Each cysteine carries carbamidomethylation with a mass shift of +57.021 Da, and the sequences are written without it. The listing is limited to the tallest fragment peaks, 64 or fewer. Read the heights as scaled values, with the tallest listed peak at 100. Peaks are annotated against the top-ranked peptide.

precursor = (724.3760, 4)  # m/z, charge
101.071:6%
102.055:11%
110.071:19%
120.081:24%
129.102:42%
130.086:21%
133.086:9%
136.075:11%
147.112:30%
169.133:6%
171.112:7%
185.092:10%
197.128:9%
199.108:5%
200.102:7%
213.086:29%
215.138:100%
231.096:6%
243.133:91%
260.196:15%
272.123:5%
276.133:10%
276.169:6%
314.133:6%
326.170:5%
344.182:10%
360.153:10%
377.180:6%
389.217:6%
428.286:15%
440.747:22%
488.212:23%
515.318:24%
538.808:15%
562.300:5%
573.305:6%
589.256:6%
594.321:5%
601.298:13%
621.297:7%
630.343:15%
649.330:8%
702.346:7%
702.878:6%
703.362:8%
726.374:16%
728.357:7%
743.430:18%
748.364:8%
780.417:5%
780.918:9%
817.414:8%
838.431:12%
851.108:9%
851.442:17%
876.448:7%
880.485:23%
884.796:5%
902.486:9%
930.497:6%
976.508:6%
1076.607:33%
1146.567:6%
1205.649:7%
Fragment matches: y1 (147.112) | y2 (260.196) | y4 (428.286) | y5 (515.318) | y6 (630.343) | y7 (743.430) | y8 (880.485) | y8(2+) (440.747) | y10 (1076.607) | y10(2+) (538.808) | y11 (1205.649) | y13(2+) (702.878) | y15(2+) (780.918) | y16(2+) (838.431) | y17(2+) (902.486) | y21(3+) (780.417) | y23(3+) (851.108) | y24(3+) (884.796) | b2 (243.133) | b3 (344.182) | y1-H2O (129.102) | y1-NH3 (130.086) | y11-H2O(2+) (594.321) | b3-H2O (326.170) | a2 (215.138) | int. PV-CO (169.133) | int. VA (171.112) | int. SP (185.092) | int. PV (197.128) | int. TP (199.108) | int. AQ (200.102) | int. PD (213.086) | int. ET (231.096) | int. N(deam)GV (272.123) | int. FQ (276.133) | int. FK (276.169) | int. TPD (314.133) | int. PDF (360.153) | int. FQL (389.217) | int. PDFQ (488.212) | int. PVHLD (562.300) | int. PDFQL (601.298) | int. PVHLDS (649.330) | int. PDFQLF (748.364) | imm Q (101.071) | imm E (102.055) | imm H (110.071) | imm F (120.081) | y23(3+)+i (851.442)
Assignment: LETPDFQLFKN(deam)GVAQEPVHLDSPAIK
Confidence in the match: 98%
Modified residues: deamidation on N11; Molecular formula: C132H204N32O41; Explained intensity: 88%; Source protein: Alpha-1B-glycoprotein (A1BG, P04217); Taxon: Homo sapiens; Residues whose order the peaks leave open: L1-E2, P4-D5, F6-F9, G12-V13, A14-Q15, P17-V18, P23-A24

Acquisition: Biological source: Homo sapiens. The data were collected using HCD fragmentation.